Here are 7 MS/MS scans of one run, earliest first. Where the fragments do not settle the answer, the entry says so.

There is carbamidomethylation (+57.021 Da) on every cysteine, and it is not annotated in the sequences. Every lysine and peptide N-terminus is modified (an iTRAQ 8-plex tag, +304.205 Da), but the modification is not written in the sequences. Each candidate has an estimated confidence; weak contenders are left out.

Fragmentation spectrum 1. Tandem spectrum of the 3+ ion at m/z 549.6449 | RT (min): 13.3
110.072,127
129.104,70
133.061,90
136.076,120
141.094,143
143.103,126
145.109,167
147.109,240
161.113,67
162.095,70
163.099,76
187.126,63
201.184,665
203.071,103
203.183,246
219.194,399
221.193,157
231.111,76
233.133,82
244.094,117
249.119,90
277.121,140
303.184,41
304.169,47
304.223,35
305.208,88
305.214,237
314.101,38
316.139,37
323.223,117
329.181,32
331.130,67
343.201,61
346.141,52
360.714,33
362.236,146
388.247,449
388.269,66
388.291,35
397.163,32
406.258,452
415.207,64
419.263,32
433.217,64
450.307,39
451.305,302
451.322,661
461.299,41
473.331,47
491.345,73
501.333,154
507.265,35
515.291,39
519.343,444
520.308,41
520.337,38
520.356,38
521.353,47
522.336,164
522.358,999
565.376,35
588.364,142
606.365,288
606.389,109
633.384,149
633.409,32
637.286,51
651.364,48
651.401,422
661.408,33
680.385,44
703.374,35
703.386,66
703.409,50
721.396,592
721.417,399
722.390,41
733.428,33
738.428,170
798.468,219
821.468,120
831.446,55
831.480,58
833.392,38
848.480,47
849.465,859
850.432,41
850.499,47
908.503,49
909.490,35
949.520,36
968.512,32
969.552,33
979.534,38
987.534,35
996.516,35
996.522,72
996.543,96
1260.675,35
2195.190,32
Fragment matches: 522.358: y2, 849.465: b5, 451.322: y1, 721.396: b4, 406.258: b1, 519.343: b2, 651.401: y3, 606.365: b3, 305.214: intact tag, 798.468: y4, 501.333: b2-H2O, 633.384: y3-H2O, 588.364: b3-H2O, 821.468: a5, 244.094: int DQ, 491.345: a2, 996.522: b6, 703.386: b4-H2O, 831.446: b5-H2O, 908.503: y5-H2O, 909.490: y5-NH3
ID: TLSDQFEAK (confidence 99%)
Modified residues: only the fixed ones
Theoretical neutral mass: 1645.9137 Da
Measured neutral mass: 1645.913 Da

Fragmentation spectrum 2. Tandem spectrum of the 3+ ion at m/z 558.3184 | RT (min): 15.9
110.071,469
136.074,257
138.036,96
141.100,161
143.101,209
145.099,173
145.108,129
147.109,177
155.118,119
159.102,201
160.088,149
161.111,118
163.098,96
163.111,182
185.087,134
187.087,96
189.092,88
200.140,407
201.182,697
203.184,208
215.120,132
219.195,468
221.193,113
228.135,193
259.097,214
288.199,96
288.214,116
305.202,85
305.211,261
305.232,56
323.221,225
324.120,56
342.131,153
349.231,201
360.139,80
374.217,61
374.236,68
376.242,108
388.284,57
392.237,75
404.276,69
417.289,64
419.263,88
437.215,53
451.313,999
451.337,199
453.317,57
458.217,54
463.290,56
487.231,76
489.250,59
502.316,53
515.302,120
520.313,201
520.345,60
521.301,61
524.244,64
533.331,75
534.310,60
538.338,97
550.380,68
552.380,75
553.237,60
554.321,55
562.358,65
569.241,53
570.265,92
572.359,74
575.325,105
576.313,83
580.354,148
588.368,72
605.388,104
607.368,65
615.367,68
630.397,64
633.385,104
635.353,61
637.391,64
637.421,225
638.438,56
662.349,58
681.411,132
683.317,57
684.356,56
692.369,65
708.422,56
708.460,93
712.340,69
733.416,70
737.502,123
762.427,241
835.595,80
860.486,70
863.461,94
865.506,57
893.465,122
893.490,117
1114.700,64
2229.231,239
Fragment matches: 451.313: y1, 305.211: intact tag, 762.427: b5, 520.313: b3, 580.354: y2, 681.411: y3, 893.465: b6, 893.490: y5-H2O, 633.385: b4, 605.388: a4, 392.237: b1, 615.367: b4-H2O, 562.358: y2-H2O, 463.290: b2
ID: SAGIEMVTEK (confidence 99%)
Modified residues: only the fixed ones
Theoretical neutral mass: 1671.9327 Da
Measured neutral mass: 1671.933 Da

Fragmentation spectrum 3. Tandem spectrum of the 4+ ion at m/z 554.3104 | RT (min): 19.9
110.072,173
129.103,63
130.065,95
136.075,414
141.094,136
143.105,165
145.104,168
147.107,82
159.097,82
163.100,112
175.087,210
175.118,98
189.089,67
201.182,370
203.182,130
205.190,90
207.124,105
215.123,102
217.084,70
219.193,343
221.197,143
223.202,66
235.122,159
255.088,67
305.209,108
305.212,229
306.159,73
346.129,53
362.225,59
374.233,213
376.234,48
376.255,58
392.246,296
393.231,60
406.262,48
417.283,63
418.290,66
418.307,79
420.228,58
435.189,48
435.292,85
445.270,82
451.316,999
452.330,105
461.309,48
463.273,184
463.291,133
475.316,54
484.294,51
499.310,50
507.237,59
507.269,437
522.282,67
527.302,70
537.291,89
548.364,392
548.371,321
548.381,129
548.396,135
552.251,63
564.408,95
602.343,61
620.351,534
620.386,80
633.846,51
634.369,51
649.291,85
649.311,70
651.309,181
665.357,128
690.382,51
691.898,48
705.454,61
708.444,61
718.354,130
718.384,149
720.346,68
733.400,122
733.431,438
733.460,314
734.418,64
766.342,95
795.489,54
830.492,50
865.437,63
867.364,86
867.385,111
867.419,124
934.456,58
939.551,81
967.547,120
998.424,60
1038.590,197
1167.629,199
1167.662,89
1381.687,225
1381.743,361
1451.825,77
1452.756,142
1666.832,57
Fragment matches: 451.316: y1, 620.351: b3, 733.431: b4, 507.269: b2, 1381.743: b10, 548.371: y2, 392.246: b1, 305.212: intact tag, 1167.629: b8, 1038.590: b7, 110.072: immonium H, 1452.756: b11, 967.547: b6, 649.291: int PHAEVD, 939.551: a6, 602.343: b3-H2O, 1666.832: b13, 633.846: b9^2, 830.492: b5
ID: SDLLPHAEVDAVDPK (confidence 99%)
Modified residues: only the fixed ones
Theoretical neutral mass: 2213.2153 Da
Measured neutral mass: 2213.212 Da

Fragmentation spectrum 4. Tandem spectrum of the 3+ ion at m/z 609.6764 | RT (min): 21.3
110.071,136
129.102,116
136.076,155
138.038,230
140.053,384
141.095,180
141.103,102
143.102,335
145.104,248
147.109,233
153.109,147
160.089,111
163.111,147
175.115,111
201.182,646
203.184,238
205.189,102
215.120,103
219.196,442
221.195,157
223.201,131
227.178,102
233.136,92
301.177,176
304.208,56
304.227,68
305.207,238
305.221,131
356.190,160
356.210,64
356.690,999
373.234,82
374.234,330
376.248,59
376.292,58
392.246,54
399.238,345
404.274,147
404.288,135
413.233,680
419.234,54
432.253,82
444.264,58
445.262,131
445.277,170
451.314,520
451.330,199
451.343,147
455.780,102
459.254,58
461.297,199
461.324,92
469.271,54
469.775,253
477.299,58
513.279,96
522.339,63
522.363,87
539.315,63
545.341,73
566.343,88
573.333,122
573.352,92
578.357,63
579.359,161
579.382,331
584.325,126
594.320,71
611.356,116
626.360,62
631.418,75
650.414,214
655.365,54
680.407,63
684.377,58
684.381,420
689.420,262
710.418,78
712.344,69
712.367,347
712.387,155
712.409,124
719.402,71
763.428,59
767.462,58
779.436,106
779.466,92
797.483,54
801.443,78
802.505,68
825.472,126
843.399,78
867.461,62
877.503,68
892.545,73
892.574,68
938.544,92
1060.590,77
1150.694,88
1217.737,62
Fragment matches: 451.314: y1, 712.367: y10^2, 689.420: b4, 461.297: b2, 404.288: b1, 611.356: y2, 513.279: y6^2, 710.418: y3, 1060.590: b7, 594.320: y2-NH3, 802.505: b5, 376.292: a1
ID: VGIDLEEGVCK (confidence 90%)
Modified residues: only the fixed ones
Theoretical neutral mass: 1826.0069 Da
From protein: CCT-theta (Ahy_A10g046958, A0A445B155)
Species: Arachis hypogaea
Measured neutral mass: 1826.007 Da

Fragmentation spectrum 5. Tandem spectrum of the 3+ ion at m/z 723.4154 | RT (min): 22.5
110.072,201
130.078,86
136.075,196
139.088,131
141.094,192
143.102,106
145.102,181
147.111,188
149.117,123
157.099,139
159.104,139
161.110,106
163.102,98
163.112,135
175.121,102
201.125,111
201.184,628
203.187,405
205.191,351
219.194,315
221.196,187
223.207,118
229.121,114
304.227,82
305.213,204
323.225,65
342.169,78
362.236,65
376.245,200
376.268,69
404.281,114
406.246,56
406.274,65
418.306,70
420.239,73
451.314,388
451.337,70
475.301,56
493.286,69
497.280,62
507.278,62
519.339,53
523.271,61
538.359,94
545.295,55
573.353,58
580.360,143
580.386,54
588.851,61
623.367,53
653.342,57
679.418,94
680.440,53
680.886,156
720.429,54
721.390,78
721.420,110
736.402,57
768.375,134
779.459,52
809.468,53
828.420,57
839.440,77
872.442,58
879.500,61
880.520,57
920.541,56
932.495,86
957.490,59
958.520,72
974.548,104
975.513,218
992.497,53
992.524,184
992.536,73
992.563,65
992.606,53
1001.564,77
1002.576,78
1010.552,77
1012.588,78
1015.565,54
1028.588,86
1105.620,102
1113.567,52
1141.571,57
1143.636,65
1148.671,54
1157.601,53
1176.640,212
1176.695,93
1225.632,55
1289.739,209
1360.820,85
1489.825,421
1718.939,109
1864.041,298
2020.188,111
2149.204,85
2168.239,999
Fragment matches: 1489.825: b11, 451.314: y1, 975.513: b6-NH3, 1176.640: b8, 1289.739: b9, 680.886: b10^2, 580.360: y2, 1105.620: b7, 679.418: y3, 1176.695: y8, 721.390: b4, 992.536: b6, 493.286: b2, 588.851: y8^2, 879.500: y5, 736.402: b11-H2O^2, 992.606: y6
ID: TSLDRDIALAEVEK (confidence 99%)
Modified residues: only the fixed ones
Theoretical neutral mass: 2167.2310 Da
From protein: Remorin C-terminal domain-containing protein (Ahy_B02g057245, A0A445ABP2)
Species: Arachis hypogaea
Measured neutral mass: 2167.224 Da

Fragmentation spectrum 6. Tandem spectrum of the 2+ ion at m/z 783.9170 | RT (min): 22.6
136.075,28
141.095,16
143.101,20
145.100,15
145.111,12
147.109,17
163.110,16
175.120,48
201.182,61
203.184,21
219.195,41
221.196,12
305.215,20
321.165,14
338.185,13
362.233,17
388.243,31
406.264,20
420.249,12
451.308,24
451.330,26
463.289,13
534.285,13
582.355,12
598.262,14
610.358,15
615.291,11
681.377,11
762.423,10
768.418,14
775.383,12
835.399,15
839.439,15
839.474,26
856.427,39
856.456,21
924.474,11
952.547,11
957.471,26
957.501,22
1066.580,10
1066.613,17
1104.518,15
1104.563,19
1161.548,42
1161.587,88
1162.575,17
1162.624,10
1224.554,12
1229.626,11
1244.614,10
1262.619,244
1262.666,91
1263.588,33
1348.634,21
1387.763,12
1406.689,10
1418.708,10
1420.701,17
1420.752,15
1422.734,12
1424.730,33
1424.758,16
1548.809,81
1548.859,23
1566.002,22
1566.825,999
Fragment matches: 1566.825: precursor, 1161.587: y10, 175.120: y1, 856.427: y7, 136.075: immonium Y, 957.471: y8, 839.474: b6, 406.264: b1, 305.215: intact tag, 1104.563: y9, 610.358: b3, 768.418: b5, 598.262: y4-NH3, 463.289: b2, 338.185: y2, 582.355: a3, 952.547: b7, 1229.626: b9, 615.291: y4, 1066.580: b8
ID: TGFTGALNYYR (confidence 45%); else TGFTGAINYYR (confidence 45%)
These differ only by I and L, which have the same mass.
Measured neutral mass: 1565.819 Da

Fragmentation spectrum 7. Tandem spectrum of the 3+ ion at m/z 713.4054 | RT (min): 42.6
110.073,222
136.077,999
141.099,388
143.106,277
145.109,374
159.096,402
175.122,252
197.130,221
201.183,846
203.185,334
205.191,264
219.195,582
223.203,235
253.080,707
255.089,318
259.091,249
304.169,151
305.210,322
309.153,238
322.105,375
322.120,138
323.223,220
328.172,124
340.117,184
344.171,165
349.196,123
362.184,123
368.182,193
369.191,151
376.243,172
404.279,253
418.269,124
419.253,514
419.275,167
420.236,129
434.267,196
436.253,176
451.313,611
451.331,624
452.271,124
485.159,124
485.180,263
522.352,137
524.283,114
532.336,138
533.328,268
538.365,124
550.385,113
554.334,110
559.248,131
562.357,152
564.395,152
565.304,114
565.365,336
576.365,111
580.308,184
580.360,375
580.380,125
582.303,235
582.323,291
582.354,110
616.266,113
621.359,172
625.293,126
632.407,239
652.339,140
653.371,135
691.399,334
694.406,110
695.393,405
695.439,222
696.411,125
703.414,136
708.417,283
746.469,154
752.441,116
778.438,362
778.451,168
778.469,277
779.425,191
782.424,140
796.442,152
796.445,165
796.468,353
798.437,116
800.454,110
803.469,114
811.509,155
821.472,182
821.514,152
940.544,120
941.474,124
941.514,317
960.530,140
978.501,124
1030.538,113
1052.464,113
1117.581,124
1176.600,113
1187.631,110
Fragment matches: 136.077: immonium Y, 451.313: y1, 419.253: b1, 695.393: b3, 580.360: y2, 778.438: b4-H2O, 691.399: y3-NH3, 305.210: intact tag, 941.514: b5-H2O, 582.323: b2, 708.417: y3, 779.425: b4-NH3, 796.445: b4, 821.514: y4, 562.357: y2-H2O, 1117.581: b7, 565.304: b2-NH3, 1030.538: b6, 554.334: a2
ID: NYITYASSLLQEK (confidence 99%)
Modified residues: only the fixed ones
Theoretical neutral mass: 2137.1880 Da
Measured neutral mass: 2137.194 Da

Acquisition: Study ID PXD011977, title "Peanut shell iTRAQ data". Sample organism: Arachis hypogaea. Conditions of this sample: run type: fraction series; material: shell; extract: high-pH reversed-phase peptide fraction; itraq channels: mixed treatment conditions. Protease used: trypsin. Instrument of acquisition: TripleTOF 5600.